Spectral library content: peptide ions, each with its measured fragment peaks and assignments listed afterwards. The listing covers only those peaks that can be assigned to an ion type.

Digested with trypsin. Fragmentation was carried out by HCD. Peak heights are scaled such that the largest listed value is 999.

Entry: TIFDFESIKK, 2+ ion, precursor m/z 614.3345
120.081/471 [imm F]
129.103/271 [y(1)-H2O]
130.087/86 [y(1)-NH3]
147.114/153 [y(1)]
187.145/999 [a(2)]
197.129/74 [b(2)-H2O]
215.140/196 [b(2)]
275.209/81 [y(2)]
475.326/60 [y(4)]
751.435/98 [y(6)]
866.462/97 [y(7)]
995.524/45 [y(8)-H2O]
1013.534/308 [y(8)]
Estimated confidence: high, 99%

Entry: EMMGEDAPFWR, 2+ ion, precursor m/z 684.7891
120.081/999 [imm F]
158.093/133 [y(1)-NH3]
159.093/364 [imm W]
175.120/657 [y(1)]
233.097/450 [a(2)]
261.093/215 [b(2)]
587.311/212 [y(4)-H2O]
588.300/184 [y(4)-NH3]
605.323/396 [y(4)]
676.360/537 [y(5)]
791.388/258 [y(6)]
977.460/737 [y(8)]
1108.493/273 [y(9)]
Estimated confidence: high, 99%

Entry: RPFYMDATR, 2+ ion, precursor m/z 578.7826
112.087/287 [imm R-NH3]
120.081/87 [imm F]
136.076/84 [imm Y]
157.109/470 [y(1)-H2O]
158.093/278 [y(1)-NH3]
175.120/992 [y(1)]
237.136/79 [b(2)-NH3]
259.141/144 [y(2)-NH3]
347.205/892 [y(3)]
500.732/112 [y(8)(2+)]
569.779/330 [precursor-H2O(2+)]
570.271/999 [precursor-NH3(2+)]
756.336/199 [y(6)]
793.338/302 [b(6)-NH3]
810.364/773 [b(6)]
881.395/179 [b(7)]
954.456/96 [a(8)]
982.450/137 [b(8)]
1000.459/612 [y(8)]
Estimated confidence: high, 99%